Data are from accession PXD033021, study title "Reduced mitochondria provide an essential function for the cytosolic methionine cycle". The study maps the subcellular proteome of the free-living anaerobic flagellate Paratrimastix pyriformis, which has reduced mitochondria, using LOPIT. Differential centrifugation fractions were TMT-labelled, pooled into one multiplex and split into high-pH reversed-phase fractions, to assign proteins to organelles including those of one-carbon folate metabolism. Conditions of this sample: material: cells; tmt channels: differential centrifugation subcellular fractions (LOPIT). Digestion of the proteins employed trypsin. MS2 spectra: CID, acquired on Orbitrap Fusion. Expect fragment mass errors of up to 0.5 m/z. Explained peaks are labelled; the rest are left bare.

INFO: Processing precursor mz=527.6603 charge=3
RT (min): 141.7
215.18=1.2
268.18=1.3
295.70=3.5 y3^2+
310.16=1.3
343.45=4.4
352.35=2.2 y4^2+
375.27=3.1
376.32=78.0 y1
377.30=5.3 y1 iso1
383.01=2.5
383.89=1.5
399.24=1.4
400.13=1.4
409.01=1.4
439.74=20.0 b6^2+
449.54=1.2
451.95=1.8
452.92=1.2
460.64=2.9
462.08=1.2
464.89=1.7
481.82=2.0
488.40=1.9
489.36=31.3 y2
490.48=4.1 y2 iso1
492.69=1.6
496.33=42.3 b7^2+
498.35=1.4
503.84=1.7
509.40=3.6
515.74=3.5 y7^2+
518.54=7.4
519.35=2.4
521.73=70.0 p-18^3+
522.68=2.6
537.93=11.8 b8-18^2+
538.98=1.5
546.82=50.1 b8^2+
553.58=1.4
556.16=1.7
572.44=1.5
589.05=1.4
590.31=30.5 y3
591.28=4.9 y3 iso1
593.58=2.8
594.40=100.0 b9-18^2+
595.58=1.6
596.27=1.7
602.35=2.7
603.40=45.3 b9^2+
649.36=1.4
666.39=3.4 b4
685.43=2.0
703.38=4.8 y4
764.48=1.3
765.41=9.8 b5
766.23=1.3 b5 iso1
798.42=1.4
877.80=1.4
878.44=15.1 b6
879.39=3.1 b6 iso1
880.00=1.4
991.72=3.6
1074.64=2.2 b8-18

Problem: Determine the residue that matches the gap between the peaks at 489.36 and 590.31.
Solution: Difference 100.95, in line with threonine (T) (residue mass 101.05).

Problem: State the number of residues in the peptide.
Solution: 10 residues long.

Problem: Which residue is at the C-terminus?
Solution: Lysine (K)

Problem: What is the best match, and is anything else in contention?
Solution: (+229.16)-SFSDVLLTLK(+229.16), almost certain, 99%